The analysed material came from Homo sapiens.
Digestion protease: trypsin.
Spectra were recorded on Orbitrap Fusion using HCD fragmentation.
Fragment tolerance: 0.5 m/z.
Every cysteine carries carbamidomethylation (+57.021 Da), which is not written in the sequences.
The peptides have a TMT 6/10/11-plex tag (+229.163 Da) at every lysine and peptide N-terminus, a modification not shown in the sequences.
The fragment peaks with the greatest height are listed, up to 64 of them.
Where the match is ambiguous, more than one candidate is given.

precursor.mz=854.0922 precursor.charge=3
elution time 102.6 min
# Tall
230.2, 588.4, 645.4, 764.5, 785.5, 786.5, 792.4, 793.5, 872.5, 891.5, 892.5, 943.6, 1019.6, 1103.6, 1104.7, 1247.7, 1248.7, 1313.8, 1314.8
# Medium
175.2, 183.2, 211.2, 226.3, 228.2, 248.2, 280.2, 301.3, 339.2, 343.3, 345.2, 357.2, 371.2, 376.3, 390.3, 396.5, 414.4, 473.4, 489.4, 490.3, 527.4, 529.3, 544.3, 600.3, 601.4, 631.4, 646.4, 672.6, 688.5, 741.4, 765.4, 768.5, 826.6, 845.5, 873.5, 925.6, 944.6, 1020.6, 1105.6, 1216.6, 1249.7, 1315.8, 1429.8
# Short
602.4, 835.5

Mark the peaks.
175.2 (y1), 345.2 (b1), 390.3 (y4), 473.4 (b3), 489.4 (y5), 588.4 (b4), 631.4 (y7), 645.4 (b5), 646.4 (b5 iso1), 688.5 (y8), 764.5 (a6), 768.5 (y9-NH3), 785.5 (y9), 786.5 (y9 iso1), 792.4 (b6), 793.5 (b6 iso1), 826.6 (y17-H2O++), 835.5 (y17++), 872.5 (y10), 891.5 (b7), 892.5 (b7 iso1), 925.6 (y11-H2O), 943.6 (y11), 944.6 (y11 iso1), 1019.6 (b8), 1020.6 (b8 iso1), 1103.6 (y12), 1104.7 (y12 iso1), 1216.6 (y13), 1247.7 (b10), 1248.7 (b10 iso1), 1313.8 (y14), 1314.8 (y14 iso1)

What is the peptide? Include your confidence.
DGADGFVQLDPLCASPGAAVGASR, very strong, 99%

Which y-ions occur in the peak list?
y1, y4, y5, y7, y8, y9, y10, y11, y12, y13, y14 and y17.

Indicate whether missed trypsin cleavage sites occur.
Count: 0.

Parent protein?
ATPase family gene 2 protein homolog B (AFG2B, Q9BVQ7), residues 66 to 89.